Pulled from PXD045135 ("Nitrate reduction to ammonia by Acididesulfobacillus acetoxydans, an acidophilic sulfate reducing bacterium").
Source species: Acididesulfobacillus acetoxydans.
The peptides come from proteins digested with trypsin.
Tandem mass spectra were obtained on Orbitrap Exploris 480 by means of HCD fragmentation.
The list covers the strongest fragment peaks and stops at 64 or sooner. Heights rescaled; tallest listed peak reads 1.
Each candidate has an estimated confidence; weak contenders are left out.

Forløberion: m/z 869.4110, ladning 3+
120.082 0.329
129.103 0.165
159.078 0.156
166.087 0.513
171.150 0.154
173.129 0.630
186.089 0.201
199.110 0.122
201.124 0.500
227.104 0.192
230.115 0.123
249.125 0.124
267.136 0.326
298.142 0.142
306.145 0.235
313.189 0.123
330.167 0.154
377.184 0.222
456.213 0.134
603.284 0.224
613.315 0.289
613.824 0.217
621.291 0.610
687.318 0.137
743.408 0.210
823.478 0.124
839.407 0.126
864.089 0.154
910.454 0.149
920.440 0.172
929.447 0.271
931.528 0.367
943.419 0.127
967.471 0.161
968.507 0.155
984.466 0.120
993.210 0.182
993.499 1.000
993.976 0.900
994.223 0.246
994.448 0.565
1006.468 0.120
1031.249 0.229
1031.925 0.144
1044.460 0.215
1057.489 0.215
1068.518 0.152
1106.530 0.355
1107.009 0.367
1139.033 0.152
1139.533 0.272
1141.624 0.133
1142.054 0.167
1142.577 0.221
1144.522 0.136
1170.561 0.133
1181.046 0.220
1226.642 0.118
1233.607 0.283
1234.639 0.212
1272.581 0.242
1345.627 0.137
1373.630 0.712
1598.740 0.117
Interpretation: SLEPERSEESQTPQKMQPEAGTF - very strong
Modified residues: none
Elemental formula: C109H172N30O42S
Bond coverage: 13 of 22
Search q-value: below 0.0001
Protein: Alpha,alpha-trehalose-phosphate synthase [UDP-forming] A (DEACI_1038, A0A8S0Y270)
Protein positions: 743-765
Species: Acididesulfobacillus acetoxydans
Order not fixed by the main ion series: S1-L2, P4-E9, P13-Q14, K15-M16, P18-E19
Peak labels:
Imm-F	120.082
internal GT	159.078
y1	166.087
a2	173.129
internal TP	199.110
b2	201.124
internal EP	227.104
internal QT	230.115
y2-H2O	249.125
y2	267.136
internal PEA	298.142
y3-H2O	306.145
b3	330.167
y4-H2O	377.184
b8-NH3^2	456.213
y6-H2O	603.284
internal PQKMQ	613.315
y6	621.291
b12^2	687.318
b16-H2O^2	920.440
b16^2	929.447
b17-H2O^2	984.466
b9	1057.489
b19^2	1106.530
y20^2	1139.033
y20^2 isotope	1139.533
b20^2	1142.054
b10	1144.522
b21^2	1170.561
y11	1233.607
b11	1272.581
a12	1345.627
b12	1373.630
b14	1598.740